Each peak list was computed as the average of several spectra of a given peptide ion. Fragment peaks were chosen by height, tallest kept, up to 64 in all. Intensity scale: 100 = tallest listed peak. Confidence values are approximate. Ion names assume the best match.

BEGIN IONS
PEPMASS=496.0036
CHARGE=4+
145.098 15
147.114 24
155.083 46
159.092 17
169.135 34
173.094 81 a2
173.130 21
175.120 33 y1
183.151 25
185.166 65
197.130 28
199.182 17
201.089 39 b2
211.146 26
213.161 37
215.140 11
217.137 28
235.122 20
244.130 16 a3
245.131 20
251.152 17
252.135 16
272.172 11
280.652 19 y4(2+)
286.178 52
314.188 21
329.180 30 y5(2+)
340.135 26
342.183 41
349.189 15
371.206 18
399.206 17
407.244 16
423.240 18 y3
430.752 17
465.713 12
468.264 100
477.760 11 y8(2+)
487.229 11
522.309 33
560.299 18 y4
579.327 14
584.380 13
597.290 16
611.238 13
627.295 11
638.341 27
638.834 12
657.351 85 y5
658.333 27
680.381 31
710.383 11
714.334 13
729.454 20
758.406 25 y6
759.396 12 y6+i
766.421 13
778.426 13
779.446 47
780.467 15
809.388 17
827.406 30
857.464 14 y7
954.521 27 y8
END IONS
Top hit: AEADGVHFSIPVTPHTFR
Conf.: highly likely, 90%
Alternatives: none in contention
Molecular formula: C90H133N25O26; Calculated monoisotopic mass: 1979.9854 Da; Backbone bonds with an ion: 8 of 17; Order not fixed by the main ion series: A1-E2, A3-I10, T16-F17

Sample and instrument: The sample was sourced from Escherichia coli. The data were collected using HCD fragmentation.